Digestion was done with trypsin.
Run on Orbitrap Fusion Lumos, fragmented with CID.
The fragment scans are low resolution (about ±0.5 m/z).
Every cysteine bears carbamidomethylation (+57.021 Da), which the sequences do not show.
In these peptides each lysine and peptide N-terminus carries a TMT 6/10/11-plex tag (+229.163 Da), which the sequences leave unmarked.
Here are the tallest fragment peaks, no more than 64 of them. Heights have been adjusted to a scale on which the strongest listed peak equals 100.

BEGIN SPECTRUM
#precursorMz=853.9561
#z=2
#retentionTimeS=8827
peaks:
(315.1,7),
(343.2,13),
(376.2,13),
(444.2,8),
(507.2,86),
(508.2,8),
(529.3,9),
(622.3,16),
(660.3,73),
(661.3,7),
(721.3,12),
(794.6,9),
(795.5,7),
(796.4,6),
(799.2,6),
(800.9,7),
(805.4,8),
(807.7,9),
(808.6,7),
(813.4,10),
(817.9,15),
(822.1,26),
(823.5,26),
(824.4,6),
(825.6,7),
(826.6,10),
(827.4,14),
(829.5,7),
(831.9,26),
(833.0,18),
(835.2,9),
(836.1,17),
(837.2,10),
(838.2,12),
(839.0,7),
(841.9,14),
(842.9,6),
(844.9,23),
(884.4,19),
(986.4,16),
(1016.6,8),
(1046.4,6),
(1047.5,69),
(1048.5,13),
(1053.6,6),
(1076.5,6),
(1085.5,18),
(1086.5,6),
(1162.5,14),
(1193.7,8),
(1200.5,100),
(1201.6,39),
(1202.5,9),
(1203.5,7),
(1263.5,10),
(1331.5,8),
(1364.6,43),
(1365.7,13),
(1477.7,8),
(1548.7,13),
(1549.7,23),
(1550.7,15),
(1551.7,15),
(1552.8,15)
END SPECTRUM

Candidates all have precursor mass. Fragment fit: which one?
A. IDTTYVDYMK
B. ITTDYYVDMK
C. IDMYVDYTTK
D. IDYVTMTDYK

B = ITTDYYVDMK. Count of matched b and y ions: 10 for A, 17 for B, 4 for C and 7 for D.

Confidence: very strong
Ion assignments:
a(1) 315.1
b(1) 343.2
y(1) 376.2
b(2) 444.2
y(2) 507.2
y(2) iso1 508.2
y(3) 622.3
b(4) 660.3
b(4) iso1 661.3
y(4) 721.3
b(5)-H2O 805.4
b(5) 823.5
b(5) iso1 824.4
parent-H2O²⁺ 844.9
y(5) 884.4
b(6) 986.4
y(6) 1047.5
y(6) iso1 1048.5
b(7) 1085.5
b(7) iso1 1086.5
y(7) 1162.5
b(8) 1200.5
b(8) iso1 1201.6
y(8) 1263.5
b(9) 1331.5
y(9) 1364.6
y(9) iso1 1365.7